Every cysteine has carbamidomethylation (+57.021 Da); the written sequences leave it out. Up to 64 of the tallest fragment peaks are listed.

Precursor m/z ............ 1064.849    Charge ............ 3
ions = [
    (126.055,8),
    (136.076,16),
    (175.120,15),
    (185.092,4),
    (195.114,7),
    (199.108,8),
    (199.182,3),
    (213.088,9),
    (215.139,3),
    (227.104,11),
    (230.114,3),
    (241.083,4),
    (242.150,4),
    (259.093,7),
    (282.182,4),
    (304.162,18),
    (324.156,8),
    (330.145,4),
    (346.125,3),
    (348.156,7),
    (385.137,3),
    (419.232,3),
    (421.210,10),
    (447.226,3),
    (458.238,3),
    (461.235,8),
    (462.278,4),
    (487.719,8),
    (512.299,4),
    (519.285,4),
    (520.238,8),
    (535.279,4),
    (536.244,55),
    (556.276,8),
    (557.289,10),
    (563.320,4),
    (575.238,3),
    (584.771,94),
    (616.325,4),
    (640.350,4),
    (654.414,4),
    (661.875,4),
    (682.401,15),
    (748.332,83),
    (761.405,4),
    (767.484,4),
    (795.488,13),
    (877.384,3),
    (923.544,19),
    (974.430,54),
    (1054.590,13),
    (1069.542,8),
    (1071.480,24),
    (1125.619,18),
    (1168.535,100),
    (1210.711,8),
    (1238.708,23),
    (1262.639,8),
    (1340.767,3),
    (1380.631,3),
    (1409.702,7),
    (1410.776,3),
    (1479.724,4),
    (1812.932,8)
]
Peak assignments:
| m/z | ion |
|---|---|
| 175.120 | y1 |
| 304.162 | y2 |
| 520.238 | y4 |
| 748.332 | y6 |
| 877.384 | y7 |
| 974.430 | y8 |
| 487.719 | y8++ |
| 1071.480 | y9 |
| 536.244 | y9++ |
| 1168.535 | y10 |
| 584.771 | y10++ |
| 512.299 | b4 |
| 682.401 | b6 |
| 795.488 | b7 |
| 923.544 | b8 |
| 462.278 | b8++ |
| 1054.590 | b9 |
| 1125.619 | b10 |
| 563.320 | b10++ |
| 1238.708 | b11 |
| 1812.932 | b17 |
| 519.285 | b9-NH3++ |
| 661.875 | b12-NH3++ |
| 1262.639 | b24-H2O++ |
| 1210.711 | a11 |
| 185.092 | PD-CO internal |
| 195.114 | PP internal |
| 199.108 | EP-CO internal |
| 213.088 | PD internal |
| 215.139 | IT internal |
| 227.104 | EP internal |
| 230.114 | TAG internal |
| 241.083 | EE-H2O internal |
| 242.150 | LQ internal |
| 259.093 | EE internal |
| 324.156 | PPE internal |
| 346.125 | SEE internal |
| 421.210 | PPPE internal |
Candidate peptides: {"RNLQGLLQMAITAGSEEPDPPPEPMSEER": 0.99}
Elemental formula: C134H218N38O48S2
Explained intensity: 83%
Bond coverage: 16 of 28
Taxon: Homo sapiens
Neutral mass: 3191.525 Da
Residues the ladder does not order: R1-Q4, G5-L6, T12-E17, P18-D19, P24-M25, S26-E27

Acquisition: The sample analysed here came from Homo sapiens. Fragmentation used: HCD.